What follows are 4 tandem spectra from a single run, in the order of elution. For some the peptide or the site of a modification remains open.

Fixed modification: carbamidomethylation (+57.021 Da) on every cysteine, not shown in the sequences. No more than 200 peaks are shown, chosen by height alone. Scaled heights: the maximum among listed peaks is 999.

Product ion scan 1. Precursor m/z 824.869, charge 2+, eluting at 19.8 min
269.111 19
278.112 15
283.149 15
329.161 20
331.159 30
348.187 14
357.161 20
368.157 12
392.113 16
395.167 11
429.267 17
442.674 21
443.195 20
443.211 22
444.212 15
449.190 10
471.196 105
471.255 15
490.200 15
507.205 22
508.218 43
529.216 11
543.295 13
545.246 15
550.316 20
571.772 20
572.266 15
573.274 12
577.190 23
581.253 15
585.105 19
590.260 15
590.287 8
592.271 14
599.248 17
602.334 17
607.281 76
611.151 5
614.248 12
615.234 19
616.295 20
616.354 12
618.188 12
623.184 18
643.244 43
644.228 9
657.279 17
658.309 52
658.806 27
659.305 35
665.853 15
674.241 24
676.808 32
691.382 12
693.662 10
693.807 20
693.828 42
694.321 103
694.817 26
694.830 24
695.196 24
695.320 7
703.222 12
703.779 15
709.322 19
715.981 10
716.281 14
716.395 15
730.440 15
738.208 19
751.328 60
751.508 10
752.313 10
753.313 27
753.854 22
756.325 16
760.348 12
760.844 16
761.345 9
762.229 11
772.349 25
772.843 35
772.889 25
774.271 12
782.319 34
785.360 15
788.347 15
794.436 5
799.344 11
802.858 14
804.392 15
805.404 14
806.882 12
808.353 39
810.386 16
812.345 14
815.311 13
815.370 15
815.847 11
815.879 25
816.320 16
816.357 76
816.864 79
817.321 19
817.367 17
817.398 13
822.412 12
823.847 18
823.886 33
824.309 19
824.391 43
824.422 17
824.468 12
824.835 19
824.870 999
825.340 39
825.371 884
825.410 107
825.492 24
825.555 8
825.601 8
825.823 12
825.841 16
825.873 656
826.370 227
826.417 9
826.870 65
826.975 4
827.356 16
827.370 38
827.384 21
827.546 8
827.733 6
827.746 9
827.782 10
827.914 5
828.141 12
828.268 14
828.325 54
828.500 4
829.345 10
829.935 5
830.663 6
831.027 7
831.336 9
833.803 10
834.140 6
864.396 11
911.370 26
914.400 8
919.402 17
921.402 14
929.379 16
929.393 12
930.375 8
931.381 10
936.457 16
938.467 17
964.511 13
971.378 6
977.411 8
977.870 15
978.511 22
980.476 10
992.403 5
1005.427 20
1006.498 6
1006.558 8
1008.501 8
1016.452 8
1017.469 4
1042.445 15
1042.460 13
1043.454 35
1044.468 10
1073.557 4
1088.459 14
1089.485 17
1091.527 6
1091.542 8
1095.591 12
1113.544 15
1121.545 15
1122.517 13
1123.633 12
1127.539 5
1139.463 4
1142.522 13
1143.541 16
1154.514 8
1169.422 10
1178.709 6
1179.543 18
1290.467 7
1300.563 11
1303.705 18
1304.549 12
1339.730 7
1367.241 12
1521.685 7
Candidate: FN[Deamidated]AHGDANTIVCNSK
Match confidence: 98%
Also possible: none
Modified residues: deamidation on N2
Bonds covered: 11 of 14
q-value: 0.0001
Peak assignments: y3-NH3 = 331.159, y3 = 348.187, b4 = 471.196, y4-H2O = 490.200, y4 = 508.218, y11-NH3 2+ = 581.253, y5-NH3 = 590.260, y5 = 607.281, b6 = 643.244, y12 2+ = 658.309, y12 2+ isotope = 658.806, y12 2+ 2nd isotope = 659.305, y13 2+ = 693.828, y14 2+ = 751.328, y7-NH3 = 804.392, prec-H2O 2+ = 815.879, prec-NH3 2+ = 816.357, prec-NH3 2+ isotope = 816.864, prec-NH3 2+ 2nd isotope = 817.367, prec 2+ = 824.870, prec 2+ isotope = 825.371, b8 = 828.325, b9-H2O = 911.370, b9 = 929.379, b9 isotope = 930.375, y9 = 1006.498, b10 = 1042.460, y10 = 1121.545

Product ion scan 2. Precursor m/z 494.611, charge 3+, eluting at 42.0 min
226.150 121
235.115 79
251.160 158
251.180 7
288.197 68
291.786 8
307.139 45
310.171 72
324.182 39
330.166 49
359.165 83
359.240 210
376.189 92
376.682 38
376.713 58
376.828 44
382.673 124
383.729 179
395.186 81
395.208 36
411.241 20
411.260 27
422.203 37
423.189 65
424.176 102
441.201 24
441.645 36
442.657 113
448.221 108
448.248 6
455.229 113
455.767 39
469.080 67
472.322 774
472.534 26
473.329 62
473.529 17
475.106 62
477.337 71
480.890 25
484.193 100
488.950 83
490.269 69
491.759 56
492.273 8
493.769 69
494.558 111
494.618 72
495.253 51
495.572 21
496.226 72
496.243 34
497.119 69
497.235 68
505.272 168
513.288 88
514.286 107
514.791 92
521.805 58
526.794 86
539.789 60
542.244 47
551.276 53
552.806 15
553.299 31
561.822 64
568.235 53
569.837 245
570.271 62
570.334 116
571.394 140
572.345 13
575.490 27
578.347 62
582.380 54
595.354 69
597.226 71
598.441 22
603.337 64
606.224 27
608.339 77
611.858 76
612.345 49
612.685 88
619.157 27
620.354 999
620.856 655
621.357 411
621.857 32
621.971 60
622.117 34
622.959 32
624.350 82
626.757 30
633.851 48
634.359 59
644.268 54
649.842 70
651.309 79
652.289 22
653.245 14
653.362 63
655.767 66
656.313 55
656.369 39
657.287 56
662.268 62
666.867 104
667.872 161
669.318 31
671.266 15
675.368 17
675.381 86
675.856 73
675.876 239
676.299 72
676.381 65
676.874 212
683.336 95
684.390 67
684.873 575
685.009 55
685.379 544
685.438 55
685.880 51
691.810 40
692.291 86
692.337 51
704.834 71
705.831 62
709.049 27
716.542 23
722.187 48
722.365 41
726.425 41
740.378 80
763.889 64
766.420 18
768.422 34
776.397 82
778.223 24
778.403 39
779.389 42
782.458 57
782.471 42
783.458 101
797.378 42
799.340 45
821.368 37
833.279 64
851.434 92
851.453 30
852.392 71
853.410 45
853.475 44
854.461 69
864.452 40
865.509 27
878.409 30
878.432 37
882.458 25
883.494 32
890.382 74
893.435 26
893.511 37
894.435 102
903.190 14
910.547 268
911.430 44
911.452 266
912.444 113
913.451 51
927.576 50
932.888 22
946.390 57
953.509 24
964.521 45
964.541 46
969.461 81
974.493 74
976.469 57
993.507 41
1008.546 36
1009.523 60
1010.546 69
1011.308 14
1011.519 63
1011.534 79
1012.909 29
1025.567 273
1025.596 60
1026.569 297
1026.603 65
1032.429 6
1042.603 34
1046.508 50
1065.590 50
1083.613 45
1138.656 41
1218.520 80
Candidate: none found

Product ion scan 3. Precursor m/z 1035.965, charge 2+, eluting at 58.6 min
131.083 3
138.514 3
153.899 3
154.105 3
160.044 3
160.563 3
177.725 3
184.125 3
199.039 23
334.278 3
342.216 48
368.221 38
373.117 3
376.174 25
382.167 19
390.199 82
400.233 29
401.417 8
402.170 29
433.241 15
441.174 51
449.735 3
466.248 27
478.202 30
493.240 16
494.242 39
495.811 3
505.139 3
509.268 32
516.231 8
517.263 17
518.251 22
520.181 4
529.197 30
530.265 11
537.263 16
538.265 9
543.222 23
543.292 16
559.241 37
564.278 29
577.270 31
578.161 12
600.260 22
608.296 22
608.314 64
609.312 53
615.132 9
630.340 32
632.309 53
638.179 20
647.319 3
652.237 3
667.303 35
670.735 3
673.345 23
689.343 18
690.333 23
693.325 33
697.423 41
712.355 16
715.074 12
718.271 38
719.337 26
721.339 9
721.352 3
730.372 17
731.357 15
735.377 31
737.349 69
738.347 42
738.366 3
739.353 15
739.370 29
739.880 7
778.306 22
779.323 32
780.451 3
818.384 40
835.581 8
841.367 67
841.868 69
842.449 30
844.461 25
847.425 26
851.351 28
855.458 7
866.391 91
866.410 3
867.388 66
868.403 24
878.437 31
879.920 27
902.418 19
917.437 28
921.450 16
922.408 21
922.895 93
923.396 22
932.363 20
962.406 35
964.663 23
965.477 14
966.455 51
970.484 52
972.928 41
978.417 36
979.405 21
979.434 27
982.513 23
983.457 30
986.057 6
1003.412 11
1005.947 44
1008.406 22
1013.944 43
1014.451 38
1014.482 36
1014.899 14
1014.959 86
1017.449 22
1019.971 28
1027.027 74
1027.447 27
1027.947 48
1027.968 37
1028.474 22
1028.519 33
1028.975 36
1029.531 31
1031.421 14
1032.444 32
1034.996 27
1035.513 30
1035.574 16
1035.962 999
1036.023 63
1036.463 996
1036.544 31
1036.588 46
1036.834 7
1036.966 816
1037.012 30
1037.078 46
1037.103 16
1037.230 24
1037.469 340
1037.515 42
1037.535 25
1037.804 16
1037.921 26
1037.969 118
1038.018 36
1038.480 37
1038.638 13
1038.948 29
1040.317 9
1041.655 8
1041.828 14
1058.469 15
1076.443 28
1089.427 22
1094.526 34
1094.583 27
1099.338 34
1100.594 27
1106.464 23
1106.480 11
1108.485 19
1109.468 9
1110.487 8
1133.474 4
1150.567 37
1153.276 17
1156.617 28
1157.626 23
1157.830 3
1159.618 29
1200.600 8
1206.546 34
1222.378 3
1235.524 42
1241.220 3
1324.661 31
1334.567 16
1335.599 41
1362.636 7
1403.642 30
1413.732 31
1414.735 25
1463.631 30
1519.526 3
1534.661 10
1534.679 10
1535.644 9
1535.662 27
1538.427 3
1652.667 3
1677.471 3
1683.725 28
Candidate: [Delta:H(2)C(2)]-TVYFAEEVQCEGNSFHK
Match confidence: 90%
Also possible: none
Modified residues: an acetaldehyde adduct on the N-terminus
Bonds covered: 11 of 16
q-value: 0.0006
Peak assignments: b3 = 390.199, b4 = 537.263, b4 isotope = 538.265, b5 = 608.314, b5 isotope = 609.312, y5 = 632.309, y6 = 689.343, b6-H2O = 719.337, b6 = 737.349, b6 isotope = 738.347, b6 2nd isotope = 739.353, y7 = 818.384, y14 2+ = 841.367, y14 2+ isotope = 841.868, b7 = 866.391, b7 isotope = 867.388, y15 2+ = 922.895, y15 2+ isotope = 923.396, b8 = 965.477, y8 = 978.417, prec-NH3 2+ = 1027.447, prec-NH3 2+ isotope = 1027.947, prec 2+ = 1035.962, prec 2+ isotope = 1036.463, y9-NH3 = 1089.427, y9 = 1106.464, b10-H2O = 1235.524, y11 = 1334.567, y12 = 1463.631, y13 = 1534.661, b13-H2O = 1535.662

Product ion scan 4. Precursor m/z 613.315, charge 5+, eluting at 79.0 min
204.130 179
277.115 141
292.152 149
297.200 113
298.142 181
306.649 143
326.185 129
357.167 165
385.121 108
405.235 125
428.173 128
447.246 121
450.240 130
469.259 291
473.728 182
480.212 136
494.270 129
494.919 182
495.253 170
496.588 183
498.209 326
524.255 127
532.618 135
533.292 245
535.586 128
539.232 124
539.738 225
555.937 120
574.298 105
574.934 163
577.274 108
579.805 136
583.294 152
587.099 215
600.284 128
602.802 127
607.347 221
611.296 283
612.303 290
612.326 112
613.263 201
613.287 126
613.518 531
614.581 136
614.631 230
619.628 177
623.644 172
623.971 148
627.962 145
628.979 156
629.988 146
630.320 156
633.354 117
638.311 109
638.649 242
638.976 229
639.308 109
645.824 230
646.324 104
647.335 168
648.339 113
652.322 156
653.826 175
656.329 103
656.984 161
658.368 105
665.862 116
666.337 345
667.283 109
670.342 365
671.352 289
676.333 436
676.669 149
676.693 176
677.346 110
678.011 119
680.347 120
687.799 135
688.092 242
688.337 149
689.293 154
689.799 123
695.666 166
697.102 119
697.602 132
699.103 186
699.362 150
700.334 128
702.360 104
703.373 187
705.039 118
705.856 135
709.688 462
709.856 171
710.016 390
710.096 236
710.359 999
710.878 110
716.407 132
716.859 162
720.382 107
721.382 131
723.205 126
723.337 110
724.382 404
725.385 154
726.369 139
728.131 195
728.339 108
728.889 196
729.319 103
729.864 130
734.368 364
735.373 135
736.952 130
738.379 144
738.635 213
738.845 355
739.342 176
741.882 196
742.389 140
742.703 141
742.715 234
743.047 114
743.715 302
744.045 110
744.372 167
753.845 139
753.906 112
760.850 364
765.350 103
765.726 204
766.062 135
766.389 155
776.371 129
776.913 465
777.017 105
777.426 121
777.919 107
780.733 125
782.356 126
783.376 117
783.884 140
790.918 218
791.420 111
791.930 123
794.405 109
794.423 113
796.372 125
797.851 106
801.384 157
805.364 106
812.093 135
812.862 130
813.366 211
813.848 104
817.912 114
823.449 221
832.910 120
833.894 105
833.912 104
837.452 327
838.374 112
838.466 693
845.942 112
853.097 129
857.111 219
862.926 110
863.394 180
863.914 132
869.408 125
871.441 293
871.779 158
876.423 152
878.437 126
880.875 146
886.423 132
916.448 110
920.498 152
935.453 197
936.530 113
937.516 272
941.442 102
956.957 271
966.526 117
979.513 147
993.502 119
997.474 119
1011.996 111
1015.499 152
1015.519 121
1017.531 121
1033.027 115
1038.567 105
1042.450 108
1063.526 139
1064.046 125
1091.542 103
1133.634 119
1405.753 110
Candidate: unknown

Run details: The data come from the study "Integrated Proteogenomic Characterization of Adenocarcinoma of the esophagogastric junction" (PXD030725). The sample analysed here came from Homo sapiens. Recorded for this sample: material: esophagogastric junction tissue. Digestion of the proteins employed trypsin. Instrument | autoflex.